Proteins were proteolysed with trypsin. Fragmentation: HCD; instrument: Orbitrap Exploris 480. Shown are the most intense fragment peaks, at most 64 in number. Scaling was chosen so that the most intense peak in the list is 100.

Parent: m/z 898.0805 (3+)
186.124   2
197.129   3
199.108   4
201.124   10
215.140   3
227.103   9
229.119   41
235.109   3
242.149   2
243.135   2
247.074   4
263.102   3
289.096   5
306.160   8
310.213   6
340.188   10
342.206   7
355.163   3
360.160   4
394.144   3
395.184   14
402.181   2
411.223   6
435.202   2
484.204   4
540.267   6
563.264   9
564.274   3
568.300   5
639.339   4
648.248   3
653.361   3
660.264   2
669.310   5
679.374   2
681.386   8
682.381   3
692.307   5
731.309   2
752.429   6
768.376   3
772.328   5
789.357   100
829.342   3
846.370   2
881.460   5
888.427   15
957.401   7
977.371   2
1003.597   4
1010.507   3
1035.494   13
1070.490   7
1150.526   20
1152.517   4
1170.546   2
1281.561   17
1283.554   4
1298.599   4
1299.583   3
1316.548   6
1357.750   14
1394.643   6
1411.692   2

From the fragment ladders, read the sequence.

Precursor (3+) at m/z 898.0805: neutral mass 2691.220 Da.

y-ion series, C-terminus onward, starting at 19.018 (water plus a proton):
y2 306.160: +287.142 = tentatively M + R, or T + W, order unknown
y3 435.202: +129.042 = E
y4 563.264: +128.062 = Q
y5 692.307: +129.043 = E
y6 789.357: +97.050 = P
y7 888.427: +99.070 = V
y8 1035.494: +147.067 = F
y9 1150.526: +115.032 = D
y10 1281.561: +131.035 = M
y11 1394.643: +113.082 = L/I
The last y ion falls 1297.58 short of MH+, which corresponds to unidentified residues

We read the b series from the N-terminus, starting from a proton (1.007):
b2 229.119: +228.112 = tentatively D + L/I, or E + V, or M + P, order unknown
b3 342.206: +113.087 = L/I
b5 568.300: +226.094 = tentatively E + P, order unknown
b6 681.386: +113.086 = L/I
b7 752.429: +71.043 = A
b8 881.460: +129.031 = E
b9 1010.507: +129.047 = E
b10 1170.546: +160.039 = C(+57.02)
b11 1298.599: +128.053 = Q
b12 1411.692: +113.093 = L/I

The steps fix <228.112>L<226.094>LAEEC[Carbamidomethyl]QLMDFVPEQE<287.142>, where a mass stands for residues that they leave open. Leu and Ile weigh the same, so both are written L.

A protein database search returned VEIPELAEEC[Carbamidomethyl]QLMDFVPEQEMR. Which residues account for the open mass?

- VE: calculated 228.111, observed 228.112
- PE: calculated 226.095, observed 226.094
- MR: calculated 287.142, observed 287.142
The peptide's calculated mass is 2691.223 Da.

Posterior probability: 99%
Labelled peaks: internal VP (197.129), internal PE-28 (199.108), a2 (201.124), internal EI-28 (215.140), internal PE (227.103), b2 (229.119), internal DF-28 (235.109), internal QL (242.149), internal EI (243.135), internal MD (247.074), internal DF (263.102), internal C[Carbamidomethyl]Q (289.096), y2 (306.160), internal EIP (340.188), b3 (342.206), internal PEQ (355.163), internal LMD (360.160), internal MDF (394.144), y6^2+ (395.184), internal C[Carbamidomethyl]QL (402.181), internal PELA (411.223), y3 (435.202), internal PEQE (484.204), internal PELAE (540.267), y4 (563.264), b5 (568.300), internal PELAEE (669.310), b6 (681.386), y5 (692.307), b7 (752.429), y6-17 (772.328), y6 (789.357), b8 (881.460), y7 (888.427), b9 (1010.507), y8 (1035.494), y9 (1150.526), b10-18 (1152.517), b10 (1170.546), y10 (1281.561), b11 (1298.599), y11 (1394.643), b12 (1411.692)